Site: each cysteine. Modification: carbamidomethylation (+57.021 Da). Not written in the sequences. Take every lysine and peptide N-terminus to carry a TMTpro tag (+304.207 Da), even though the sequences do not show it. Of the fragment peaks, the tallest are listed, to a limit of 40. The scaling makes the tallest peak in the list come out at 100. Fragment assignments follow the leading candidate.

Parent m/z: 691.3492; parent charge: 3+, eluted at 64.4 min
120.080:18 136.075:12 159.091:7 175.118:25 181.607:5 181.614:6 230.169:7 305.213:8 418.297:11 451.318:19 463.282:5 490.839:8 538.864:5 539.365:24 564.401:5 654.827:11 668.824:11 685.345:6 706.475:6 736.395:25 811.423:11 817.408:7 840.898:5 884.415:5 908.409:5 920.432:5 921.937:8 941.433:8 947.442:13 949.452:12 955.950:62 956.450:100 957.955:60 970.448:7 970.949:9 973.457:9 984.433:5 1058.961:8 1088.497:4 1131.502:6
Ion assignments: imm(F) 120.080, imm(Y) 136.075, y1 175.118, tag ion 305.213, b2 463.282, precursor-H2O 3+ 685.345, y6 736.395, b5 811.423, y15 2+ 840.898, y9-NH3 984.433, y10-NH3 1131.502
Matches:
#1 SAFSNLFGGEPLSYTR and a sodium ion in place of a proton (+21.982 Da), position not fixed by the fragments, tentative, 40%

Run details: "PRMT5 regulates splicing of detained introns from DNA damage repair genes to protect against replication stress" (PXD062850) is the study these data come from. The biological material was derived from Homo sapiens. Recorded for this sample: material: Merkel cell carcinoma cells. Digested with trypsin. Fragmentation by HCD; spectra measured on Orbitrap Eclipse.